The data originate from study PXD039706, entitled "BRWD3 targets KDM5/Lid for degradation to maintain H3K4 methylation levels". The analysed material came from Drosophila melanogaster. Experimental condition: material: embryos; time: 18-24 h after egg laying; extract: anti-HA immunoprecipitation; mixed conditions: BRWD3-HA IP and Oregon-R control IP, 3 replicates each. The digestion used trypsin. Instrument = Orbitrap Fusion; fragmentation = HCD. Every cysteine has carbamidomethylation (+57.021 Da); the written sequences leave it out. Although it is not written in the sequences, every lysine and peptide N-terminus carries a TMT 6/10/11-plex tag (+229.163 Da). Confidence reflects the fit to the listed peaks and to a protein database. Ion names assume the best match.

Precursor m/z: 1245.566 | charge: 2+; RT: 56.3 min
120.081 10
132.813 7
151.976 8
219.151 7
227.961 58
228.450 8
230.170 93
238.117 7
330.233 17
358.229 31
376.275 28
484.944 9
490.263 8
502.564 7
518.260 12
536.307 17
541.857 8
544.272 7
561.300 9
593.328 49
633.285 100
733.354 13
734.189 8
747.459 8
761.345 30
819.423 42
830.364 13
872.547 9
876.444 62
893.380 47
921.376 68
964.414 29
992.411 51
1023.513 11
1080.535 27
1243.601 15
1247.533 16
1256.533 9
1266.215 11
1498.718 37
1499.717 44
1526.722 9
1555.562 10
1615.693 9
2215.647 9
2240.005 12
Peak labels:
m/z 376.275: y1 +K
m/z 536.307: y2 +C
m/z 593.328: y3 +G
m/z 819.423: y5 +PE
m/z 876.444: y6 +G
m/z 1023.513: y7 +F
m/z 1080.535: y8 +G
m/z 1243.601: y9 +Y
m/z 1498.718: y12 +PGT
m/z 358.229: b1 +Q
m/z 518.260: b2 +C
m/z 633.285: b3 +D
m/z 761.345: b4 +Q
m/z 921.376: b5 +C
m/z 992.411: b6 +A
m/z 1247.533: b9 +PGT
m/z 330.233: a1
m/z 490.263: a2
m/z 733.354: a4
m/z 893.380: a5
m/z 964.414: a6
m/z 120.081: immonium F
m/z 230.170: intact tag
m/z 1499.717: y12 iso1
Ranked matches:
* QCDQCAPGTYGFGPEGCK	99%
Modifications: only the fixed ones
Calculated monoisotopic mass: 2489.1179 Da
Share of listed intensity explained: 78%
Backbone bonds with an ion: 14 of 17
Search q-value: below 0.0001
Protein match: Laminin subunit beta-1 (LanB1, P11046)
Position in protein: 818-835
Observed mass: 2489.117 Da
Residues the ladder does not order: P7-T9, P14-E15